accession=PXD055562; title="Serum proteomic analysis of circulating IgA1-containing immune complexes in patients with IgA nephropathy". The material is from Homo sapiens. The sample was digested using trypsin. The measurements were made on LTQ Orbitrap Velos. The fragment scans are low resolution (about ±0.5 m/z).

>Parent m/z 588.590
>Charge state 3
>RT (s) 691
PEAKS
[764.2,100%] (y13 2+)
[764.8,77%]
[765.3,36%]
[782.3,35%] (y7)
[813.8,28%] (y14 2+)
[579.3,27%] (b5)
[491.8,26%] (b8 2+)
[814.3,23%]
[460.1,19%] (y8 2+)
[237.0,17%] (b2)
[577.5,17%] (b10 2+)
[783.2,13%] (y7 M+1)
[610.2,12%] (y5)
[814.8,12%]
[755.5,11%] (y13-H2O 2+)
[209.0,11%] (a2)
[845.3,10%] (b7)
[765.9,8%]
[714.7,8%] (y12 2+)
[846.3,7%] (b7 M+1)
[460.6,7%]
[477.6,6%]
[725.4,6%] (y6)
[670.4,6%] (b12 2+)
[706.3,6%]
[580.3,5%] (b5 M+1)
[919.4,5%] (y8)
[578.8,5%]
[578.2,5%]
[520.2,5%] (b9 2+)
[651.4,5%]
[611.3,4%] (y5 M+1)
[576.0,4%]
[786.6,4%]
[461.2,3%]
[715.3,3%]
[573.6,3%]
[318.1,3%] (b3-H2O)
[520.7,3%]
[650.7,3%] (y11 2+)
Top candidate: HVVQDCYHGDGQSYR 99%
Modified residues: none | Calculated monoisotopic mass: 1762.7482 Da | Cleavages seen: 10 of 14 | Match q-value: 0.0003 | Source protein: Apolipoprotein(a) (LPA, P08519) | Cleavage: one end was not made by the enzyme | Stretches of unproven order: C6-Y7, G11-Q12, S13-R15